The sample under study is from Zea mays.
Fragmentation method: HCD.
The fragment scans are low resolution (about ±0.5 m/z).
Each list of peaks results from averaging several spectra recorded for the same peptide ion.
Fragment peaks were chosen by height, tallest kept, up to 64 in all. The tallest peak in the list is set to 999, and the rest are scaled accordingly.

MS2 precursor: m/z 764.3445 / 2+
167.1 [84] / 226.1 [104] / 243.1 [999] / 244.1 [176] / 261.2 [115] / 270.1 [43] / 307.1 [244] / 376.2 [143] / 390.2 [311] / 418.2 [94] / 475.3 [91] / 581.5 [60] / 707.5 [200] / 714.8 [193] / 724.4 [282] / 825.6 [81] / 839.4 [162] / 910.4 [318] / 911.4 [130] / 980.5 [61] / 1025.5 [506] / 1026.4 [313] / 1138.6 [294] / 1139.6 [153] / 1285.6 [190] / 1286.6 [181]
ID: LEFLDADKC(+57.02)EC(+57.02)K
Match probability: 99%
Next best: n/a
Chemical formula: C64H102N16O23S2
Theoretical neutral mass: 1526.6745 Da
Cleavages seen: 7 of 11
Order not fixed by the main ion series: L1-E2, K8-E10, C11-K12
Peak labels:
ion	m/z
y2	307.1
y5	724.4
y6	839.4
y7	910.4
y8	1025.5
y9	1138.6
y10	1285.6
b2	243.1
b3	390.2
y3-H2O	418.2
b2-NH3	226.1
a4	475.3
y7 isotope	911.4
y8 isotope	1026.4
y9 isotope	1139.6
y10 isotope	1286.6